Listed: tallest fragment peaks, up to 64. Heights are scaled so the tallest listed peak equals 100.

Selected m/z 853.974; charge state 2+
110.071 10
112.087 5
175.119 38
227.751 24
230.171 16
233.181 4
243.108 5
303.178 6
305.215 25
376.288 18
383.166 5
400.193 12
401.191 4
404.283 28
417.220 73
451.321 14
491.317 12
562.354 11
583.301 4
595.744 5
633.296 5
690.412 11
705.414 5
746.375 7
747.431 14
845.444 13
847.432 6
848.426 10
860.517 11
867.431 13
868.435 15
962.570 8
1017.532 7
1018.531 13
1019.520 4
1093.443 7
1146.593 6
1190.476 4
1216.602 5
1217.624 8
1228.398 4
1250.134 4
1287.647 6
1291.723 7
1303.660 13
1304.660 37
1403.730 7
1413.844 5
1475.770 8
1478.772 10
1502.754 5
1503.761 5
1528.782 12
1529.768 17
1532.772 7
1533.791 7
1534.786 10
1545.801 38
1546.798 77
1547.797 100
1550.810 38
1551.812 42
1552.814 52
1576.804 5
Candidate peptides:
- [+304.2071]-VSAQGITLTDNQR 99%
Modified residues: a TMTpro tag on the N-terminus; Share of listed intensity explained: 30%; Backbone bonds with an ion: 11 of 12; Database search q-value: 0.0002; Neutral mass: 1705.933 Da; Order not fixed by the main ion series: T9-D10
Interpreted peaks:
110.071 10 ?
112.087 5 imm R-NH3
175.119 38 y1
227.751 24 ?
230.171 16 ?
233.181 4 ?
243.108 5 ?
303.178 6 y2
305.215 25 whole tag
376.288 18 a1
383.166 5 ?
400.193 12 y3-NH3
401.191 4 ?
404.283 28 b1
417.220 73 y3
451.321 14 ?
491.317 12 b2
562.354 11 b3
583.301 4 ?
595.744 5 ?
633.296 5 y5
690.412 11 b4
705.414 5 ?
746.375 7 y6
747.431 14 b5
845.444 13 ?
847.432 6 y7
848.426 10 ?
860.517 11 b6
867.431 13 ?
868.435 15 ?
962.570 8 ?
1017.532 7 y9
1018.531 13 ?
1019.520 4 ?
1093.443 7 ?
1146.593 6 ?
1190.476 4 ?
1216.602 5 ?
1217.624 8 ?
1228.398 4 ?
1250.134 4 ?
1287.647 6 ?
1291.723 7 ?
1303.660 13 y12
1304.660 37 ?
1403.730 7 ?
1413.844 5 ?
1475.770 8 ?
1478.772 10 ?
1502.754 5 ?
1503.761 5 ?
1528.782 12 ?
1529.768 17 ?
1532.772 7 ?
1533.791 7 ?
1534.786 10 ?
1545.801 38 ?
1546.798 77 ?
1547.797 100 ?
1550.810 38 ?
1551.812 42 ?
1552.814 52 ?
1576.804 5 ?

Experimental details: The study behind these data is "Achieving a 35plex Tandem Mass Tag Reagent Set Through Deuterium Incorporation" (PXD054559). Source species: Homo sapiens. Recorded for this sample: material: cells. The protease used was trypsin. Precursors were fragmented using HCD.